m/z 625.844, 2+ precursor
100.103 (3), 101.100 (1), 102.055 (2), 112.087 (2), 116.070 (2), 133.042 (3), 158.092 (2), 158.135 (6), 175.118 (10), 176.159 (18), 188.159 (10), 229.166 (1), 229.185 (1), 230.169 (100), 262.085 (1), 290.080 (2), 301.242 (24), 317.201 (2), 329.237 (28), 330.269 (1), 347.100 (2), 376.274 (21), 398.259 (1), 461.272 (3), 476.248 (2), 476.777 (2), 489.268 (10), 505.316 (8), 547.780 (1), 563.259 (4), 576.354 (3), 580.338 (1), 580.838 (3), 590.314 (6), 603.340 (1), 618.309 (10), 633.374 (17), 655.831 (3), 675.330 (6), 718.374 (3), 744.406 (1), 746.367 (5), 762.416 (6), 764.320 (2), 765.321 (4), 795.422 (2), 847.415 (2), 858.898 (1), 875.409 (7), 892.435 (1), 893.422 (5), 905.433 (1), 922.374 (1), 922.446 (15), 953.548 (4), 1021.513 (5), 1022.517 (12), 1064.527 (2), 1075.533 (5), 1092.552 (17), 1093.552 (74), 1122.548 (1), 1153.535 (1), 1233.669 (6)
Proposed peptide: [TMT6plex]-VC[Carbamidomethyl]EGAEK[TMT6plex]
Conf.: 99%
Modified residues: a TMT 6/10/11-plex tag on the N-terminus, carbamidomethylation on C2 and a TMT 6/10/11-plex tag on K7 | Monoisotopic mass: 1249.6742 Da | Bond coverage: 6 of 6 | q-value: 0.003 | Organism: Nematostella vectensis | Cleavage: one end was not made by the enzyme | Residues whose order the peaks leave open: none
Peak identities: y1 = 376.274 | y2 = 505.316 | y3 = 576.354 | y4 = 633.374 | y5 = 762.416 | y6 = 922.446 | b1 = 329.237 | b2 = 489.268 | b3 = 618.309 | b4 = 675.330 | b5 = 746.367 | b6 = 875.409 | y5-H2O = 744.406 | a1 = 301.242 | a2 = 461.272 | a3 = 590.314 | a5 = 718.374 | a6 = 847.415 | internal C[Carbamidomethyl]EG = 347.100 | imm E = 102.055 | imm C(cam) = 133.042 | tag ion = 230.169

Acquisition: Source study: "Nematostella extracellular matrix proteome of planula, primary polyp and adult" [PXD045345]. Sampled organism(s): Nematostella vectensis. Experimental condition: material: decellularized mesoglea (extracellular matrix). For digestion, trypsin was used. Source instrument: Q Exactive.